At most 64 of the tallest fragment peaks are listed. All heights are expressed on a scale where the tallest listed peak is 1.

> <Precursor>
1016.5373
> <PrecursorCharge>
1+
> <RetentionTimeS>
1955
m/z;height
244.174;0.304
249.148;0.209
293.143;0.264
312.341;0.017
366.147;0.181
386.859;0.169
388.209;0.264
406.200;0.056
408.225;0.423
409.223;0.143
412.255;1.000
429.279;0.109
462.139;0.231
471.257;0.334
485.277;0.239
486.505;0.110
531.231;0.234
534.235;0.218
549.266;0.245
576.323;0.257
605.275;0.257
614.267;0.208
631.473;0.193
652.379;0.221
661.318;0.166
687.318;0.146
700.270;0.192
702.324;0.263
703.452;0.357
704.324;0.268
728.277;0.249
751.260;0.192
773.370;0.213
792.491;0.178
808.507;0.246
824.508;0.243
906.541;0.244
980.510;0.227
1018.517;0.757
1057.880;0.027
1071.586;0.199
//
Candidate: SMFPAAPAPK (almost certain)
Modified residues: none | Calculated mass: 1015.5161 Da | Error: +13.7 ppm | Matched intensity: 27% | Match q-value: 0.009 | Protein match: RNA-binding protein 47 (RBM47, A0AV96) | Protein positions: 454-463 | Order not shown by the fragments: S1-F3, P4-A5, P9-K10
Annotated peaks: 366.147 [b3], 408.225 [int(PAAPA)], 409.223 [int(PAAPA) isotope], 412.255 [y4], 534.235 [b5], 605.275 [b6], 702.324 [b7], 773.370 [b8]

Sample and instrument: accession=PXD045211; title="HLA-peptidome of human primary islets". The sample under study is from Homo sapiens. Conditions of this sample: material: pancreatic islets; clinical group: non-diabetic donor; treatment: none (untreated); extract: HLA class I-bound peptides (W6/32 immunoprecipitation). There was no protease digestion in this experiment. Recorded on timsTOF SCP.